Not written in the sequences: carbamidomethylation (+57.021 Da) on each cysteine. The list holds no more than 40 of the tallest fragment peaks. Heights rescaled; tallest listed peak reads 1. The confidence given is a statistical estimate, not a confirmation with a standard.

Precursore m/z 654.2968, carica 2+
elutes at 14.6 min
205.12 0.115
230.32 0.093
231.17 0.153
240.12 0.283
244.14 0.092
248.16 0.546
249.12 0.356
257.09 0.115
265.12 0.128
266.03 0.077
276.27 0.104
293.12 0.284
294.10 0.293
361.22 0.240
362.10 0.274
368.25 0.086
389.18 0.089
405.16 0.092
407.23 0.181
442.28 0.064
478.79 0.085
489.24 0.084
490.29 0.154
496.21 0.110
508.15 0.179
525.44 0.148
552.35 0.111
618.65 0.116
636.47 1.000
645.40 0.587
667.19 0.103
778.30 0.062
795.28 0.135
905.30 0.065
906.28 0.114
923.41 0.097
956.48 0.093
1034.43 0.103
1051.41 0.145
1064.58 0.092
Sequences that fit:
1) QQQQQDFEEK 0.99
Modified residues: none
Chemical formula: C54H82N16O22
Calculated monoisotopic mass: 1306.5790 Da
Bonds covered: 7 of 9
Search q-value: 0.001
Source protein: Rab GTPase-binding effector protein 2 (Rabep2, Q91WG2)
Organism: Mus musculus
Order not shown by the fragments: E9-K10
Matched peaks: 240.12 b2-NH3; 257.09 b2; 276.27 y2; 368.25 b3-NH3; 405.16 y3; 496.21 b4-NH3; 552.35 y4; 645.40 p-H2O^2; 667.19 y5; 778.30 y6-NH3; 795.28 y6; 905.30 y7-H2O; 923.41 y7; 1034.43 y8-NH3; 1051.41 y8

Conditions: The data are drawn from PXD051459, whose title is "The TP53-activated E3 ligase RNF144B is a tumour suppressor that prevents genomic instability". The sample analysed here came from Mus musculus. Conditions of this sample: material: oncogene-expressing (E1A, HRas G12V) mouse embryonic fibroblasts; genotype: control shRNA (Renilla); medium: DMEM with 10% FBS. The protease here was trypsin. The mass spectrometer used was Orbitrap Eclipse, with HCD as the fragmentation method. The fragment scans are low resolution (about ±0.5 m/z).